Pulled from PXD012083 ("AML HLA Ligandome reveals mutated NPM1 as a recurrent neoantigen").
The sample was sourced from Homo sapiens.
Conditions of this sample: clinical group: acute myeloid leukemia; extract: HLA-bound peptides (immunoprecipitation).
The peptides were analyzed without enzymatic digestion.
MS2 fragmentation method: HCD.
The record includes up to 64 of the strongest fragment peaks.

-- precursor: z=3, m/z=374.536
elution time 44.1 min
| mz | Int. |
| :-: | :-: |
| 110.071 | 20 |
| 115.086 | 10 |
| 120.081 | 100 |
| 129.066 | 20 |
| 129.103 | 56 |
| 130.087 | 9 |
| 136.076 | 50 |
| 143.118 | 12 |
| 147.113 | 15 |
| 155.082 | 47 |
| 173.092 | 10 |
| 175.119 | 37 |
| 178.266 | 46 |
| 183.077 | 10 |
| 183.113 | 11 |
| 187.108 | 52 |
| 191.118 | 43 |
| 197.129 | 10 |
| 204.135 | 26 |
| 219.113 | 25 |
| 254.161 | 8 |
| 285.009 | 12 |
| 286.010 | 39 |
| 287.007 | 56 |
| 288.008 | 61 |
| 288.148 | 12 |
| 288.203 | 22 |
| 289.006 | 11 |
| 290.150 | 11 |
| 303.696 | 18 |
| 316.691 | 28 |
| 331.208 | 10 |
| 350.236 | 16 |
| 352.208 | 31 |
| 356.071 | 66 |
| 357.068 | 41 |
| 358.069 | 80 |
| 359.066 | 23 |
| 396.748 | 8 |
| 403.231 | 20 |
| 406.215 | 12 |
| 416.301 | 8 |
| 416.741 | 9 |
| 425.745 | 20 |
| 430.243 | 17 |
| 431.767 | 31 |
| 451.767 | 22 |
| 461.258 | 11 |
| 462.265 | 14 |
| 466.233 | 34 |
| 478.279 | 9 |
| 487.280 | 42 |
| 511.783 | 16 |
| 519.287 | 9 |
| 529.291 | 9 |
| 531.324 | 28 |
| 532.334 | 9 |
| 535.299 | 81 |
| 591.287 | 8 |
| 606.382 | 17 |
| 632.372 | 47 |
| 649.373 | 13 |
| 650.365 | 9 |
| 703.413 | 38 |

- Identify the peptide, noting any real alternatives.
  EAAFATKDRL, probability 0.99

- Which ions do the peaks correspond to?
  imm(F) (120.081), a2 (173.092), b2-H2O (183.077), y2 (288.203), internal AAF (290.150), y5^2 (316.691), y6^2 (352.208), y3 (403.231), y7-H2O^2 (416.741), y7^2 (425.745), y8^2 (461.258), y4 (531.324), b6 (591.287), y5 (632.372), y6 (703.413)

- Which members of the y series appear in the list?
  y2, y3, y4, y5, y6, y7 and y8.

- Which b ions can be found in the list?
  b6.

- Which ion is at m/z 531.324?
  The signal at m/z 531.324 is annotated y4: the last 4 residues (KDRL), charge 1+.